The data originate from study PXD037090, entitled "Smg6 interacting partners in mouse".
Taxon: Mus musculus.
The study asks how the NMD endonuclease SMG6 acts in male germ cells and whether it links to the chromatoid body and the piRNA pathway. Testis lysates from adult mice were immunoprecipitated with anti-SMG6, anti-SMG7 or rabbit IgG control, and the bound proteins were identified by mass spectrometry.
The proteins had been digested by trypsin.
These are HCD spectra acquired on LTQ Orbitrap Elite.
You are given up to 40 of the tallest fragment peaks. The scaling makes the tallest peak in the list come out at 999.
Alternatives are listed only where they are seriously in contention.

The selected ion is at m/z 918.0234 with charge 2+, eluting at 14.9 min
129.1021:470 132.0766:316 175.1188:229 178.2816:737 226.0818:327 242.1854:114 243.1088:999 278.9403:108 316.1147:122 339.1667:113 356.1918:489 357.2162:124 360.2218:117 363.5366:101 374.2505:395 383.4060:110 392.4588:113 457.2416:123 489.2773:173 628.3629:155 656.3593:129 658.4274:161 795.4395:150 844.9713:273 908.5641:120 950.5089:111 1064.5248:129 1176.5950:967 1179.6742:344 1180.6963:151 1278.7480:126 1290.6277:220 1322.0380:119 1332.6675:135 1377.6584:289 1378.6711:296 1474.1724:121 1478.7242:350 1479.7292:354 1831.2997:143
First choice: KLDEAVAEAHLGKLNVK (near certain, 99%)
Modifications: none
Formula: C81H139N23O25
Error: +0.5 ppm
Matched intensity: 24%
Backbone bonds with an ion: 10 of 16
Labelled peaks: y1-H2O (129.1021); b2 (242.1854); b3 (357.2162); y3 (360.2218); a6 (628.3629); b6 (656.3593); y6 (658.4274); b15++ (795.4395); b16++ (844.9713); y8 (908.5641); b10 (1064.5248); y11 (1179.6742); y12 (1278.7480)